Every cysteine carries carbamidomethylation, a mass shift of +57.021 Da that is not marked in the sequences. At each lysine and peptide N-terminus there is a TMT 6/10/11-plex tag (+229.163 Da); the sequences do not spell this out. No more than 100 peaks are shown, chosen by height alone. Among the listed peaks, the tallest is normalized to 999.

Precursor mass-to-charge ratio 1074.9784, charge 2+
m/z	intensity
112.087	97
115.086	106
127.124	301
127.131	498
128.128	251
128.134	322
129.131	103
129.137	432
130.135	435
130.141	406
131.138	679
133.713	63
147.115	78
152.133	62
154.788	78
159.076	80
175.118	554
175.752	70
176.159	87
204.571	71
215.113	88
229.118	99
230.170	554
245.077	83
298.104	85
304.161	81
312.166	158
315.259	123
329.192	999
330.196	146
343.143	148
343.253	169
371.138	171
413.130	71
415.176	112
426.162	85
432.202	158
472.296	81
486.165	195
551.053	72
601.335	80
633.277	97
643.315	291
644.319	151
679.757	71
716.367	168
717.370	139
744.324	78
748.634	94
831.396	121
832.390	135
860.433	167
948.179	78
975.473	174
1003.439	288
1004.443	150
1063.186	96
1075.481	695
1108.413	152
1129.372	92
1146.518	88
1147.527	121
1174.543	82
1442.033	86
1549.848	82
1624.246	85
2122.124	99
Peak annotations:
  175.118 y1 +R
  329.192 y3 +GP
  643.315 y6 +AQD
  1146.518 y11
  343.253 b1 +L
  472.296 b2 +E
  601.335 b3 +E
  716.367 b4 +D
  831.396 b5 +D
  1003.439 b7 +GD
  312.166 y3-NH3
  315.259 a1
  245.077 internal ED
  112.087 immonium R-NH3
  230.170 cleaved tag
  127.124 reporter
  127.131 reporter
  128.128 reporter
  128.134 reporter
  129.131 reporter
  129.137 reporter
  130.135 reporter
  130.141 reporter
  131.138 reporter
  330.196 y3 13C
  644.319 y6 13C
  717.370 b4 13C
  1004.443 b7 13C
  1147.527 y11 13C
Possible identities:
1. LEEDDGDVAMSDAQDGPR (confident, 99%)
Modified residues: only the fixed ones | Formula: C83[13C]4H138N23[15N]O37S | Explained intensity: 64% | Bond coverage: 9 of 17 | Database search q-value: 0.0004 | Protein's organism: Homo sapiens | Measured neutral mass: 2147.942 Da

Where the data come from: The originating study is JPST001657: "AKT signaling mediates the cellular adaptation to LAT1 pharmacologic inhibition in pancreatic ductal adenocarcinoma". Origin (species): Homo sapiens. The study asks how pancreatic cancer cells adapt to pharmacologic inhibition of the amino acid transporter LAT1. MIA PaCa-2 cells were treated with the LAT1 inhibitor JPH203, and a second experiment combined it with the AKT inhibitor MK-2206. Each experiment is one TMT-multiplexed set: the phosphoproteomics set was enriched by IMAC and run as several fractions, and the combination set was run as two runs. Conditions of this sample: strain: MIA PaCa-2; material: cells. The peptides result from digestion with trypsin. Instrument = Q Exactive.